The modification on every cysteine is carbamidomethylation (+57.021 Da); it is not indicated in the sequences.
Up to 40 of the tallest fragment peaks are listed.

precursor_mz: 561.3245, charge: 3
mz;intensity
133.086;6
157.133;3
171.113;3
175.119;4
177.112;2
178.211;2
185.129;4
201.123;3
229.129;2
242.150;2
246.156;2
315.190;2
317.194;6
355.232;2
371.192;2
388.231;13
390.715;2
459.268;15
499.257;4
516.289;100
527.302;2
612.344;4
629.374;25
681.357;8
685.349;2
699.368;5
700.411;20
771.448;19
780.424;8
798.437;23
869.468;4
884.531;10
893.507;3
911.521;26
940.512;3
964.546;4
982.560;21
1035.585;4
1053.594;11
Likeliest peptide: IGLAEQSVLAALGAAAAR
Confidence: high
PTMs: none | Theoretical neutral mass: 1680.9523 Da | Precursor mass error: -0.4 ppm | Explained intensity: 92% | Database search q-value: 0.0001 | From protein: DNA ligase (LOC113494405, A0A7E5VJR0) | Position in protein: 425-442 | Species: Trichoplusia ni | Residues whose order the peaks leave open: I1-G2, L3-A4, E5-S7
Fragment ions: LA-CO internal 157.133; b(2) 171.113; y(1) 175.119; LA internal 185.129; y(2)-NH3 229.129; GLA internal 242.150; y(2) 246.156; y(7)(2+) 315.190; y(3) 317.194; b(4) 355.232; GLAE internal 371.192; y(4) 388.231; y(5) 459.268; y(6) 516.289; y(12)-NH3(2+) 527.302; y(7) 629.374; b(7)-H2O 681.357; b(7) 699.368; y(8) 700.411; y(9) 771.448; b(8)-H2O 780.424; b(8) 798.437; y(10) 884.531; b(9)-H2O 893.507; b(9) 911.521; b(10)-H2O 964.546; b(10) 982.560; b(11)-H2O 1035.585; b(11) 1053.594

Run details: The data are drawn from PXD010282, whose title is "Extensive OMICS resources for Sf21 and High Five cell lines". Species in the dataset: Spodoptera frugiperda and Trichoplusia ni. The sample: strain: High Five; material: cells; extract: tryptic peptides, high pH reversed-phase prefractionated; method: MaxQuant Andromeda peak list, HCD FTMS. Peptides were produced with trypsin as the protease. The software merged each recognised isotope cluster into one peak at charge 1.